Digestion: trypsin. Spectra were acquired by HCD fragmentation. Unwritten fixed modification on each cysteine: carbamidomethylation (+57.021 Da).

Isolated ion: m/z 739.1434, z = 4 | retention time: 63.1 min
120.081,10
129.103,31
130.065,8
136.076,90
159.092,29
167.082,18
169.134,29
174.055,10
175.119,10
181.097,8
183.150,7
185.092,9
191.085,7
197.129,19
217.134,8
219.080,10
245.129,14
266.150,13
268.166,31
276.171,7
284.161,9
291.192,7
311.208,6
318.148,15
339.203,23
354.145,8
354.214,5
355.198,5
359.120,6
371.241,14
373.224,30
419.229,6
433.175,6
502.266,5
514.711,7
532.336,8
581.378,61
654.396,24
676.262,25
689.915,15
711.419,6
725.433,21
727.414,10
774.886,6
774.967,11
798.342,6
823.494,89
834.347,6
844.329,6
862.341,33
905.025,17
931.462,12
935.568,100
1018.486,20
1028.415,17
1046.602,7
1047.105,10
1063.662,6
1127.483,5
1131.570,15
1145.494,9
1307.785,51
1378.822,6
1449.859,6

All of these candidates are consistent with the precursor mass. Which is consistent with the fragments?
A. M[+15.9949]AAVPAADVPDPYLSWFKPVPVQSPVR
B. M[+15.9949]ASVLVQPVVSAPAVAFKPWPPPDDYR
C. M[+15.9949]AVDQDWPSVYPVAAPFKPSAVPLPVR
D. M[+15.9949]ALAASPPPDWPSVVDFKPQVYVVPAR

C (M[+15.9949]AVDQDWPSVYPVAAPFKPSAVPLPVR). Ion matches (b and y): 3 for A, 2 for B, 23 for C and 2 for D.

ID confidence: very strong
Ion assignments:
ion	m/z
F immonium	120.081
Y immonium	136.076
W immonium	159.092
PS-H2O internal	167.082
PV-CO internal	169.134
y1	175.119
PS internal	185.092
a2	191.085
PV internal	197.129
PF-CO internal	217.134
b2	219.080
PF internal	245.129
PSV-H2O internal	266.150
PVA internal	268.166
FK internal	276.171
PSV internal	284.161
y5(2+)	291.192
b3	318.148
PVAA internal	339.203
y3-NH3	354.214
PSAV internal	355.198
DQD internal	359.120
y3	371.241
PFK internal	373.224
b4	433.175
y10(2+)	532.336
y5	581.378
y12(2+)	654.396
b6	676.262
y13(2+)	689.915
y14(2+)	725.433
y15(2+)	774.967
b7-CH4SO	798.342
y16(2+)	823.494
a7	834.347
b7-H2O	844.329
b7	862.341
y17(2+)	905.025
y9	935.568
b9-H2O	1028.415
y20(2+)	1046.602
y20(2+) 13C	1047.105
y10	1063.662
b10-H2O	1127.483
b10	1145.494
y12	1307.785
y13	1378.822
y14	1449.859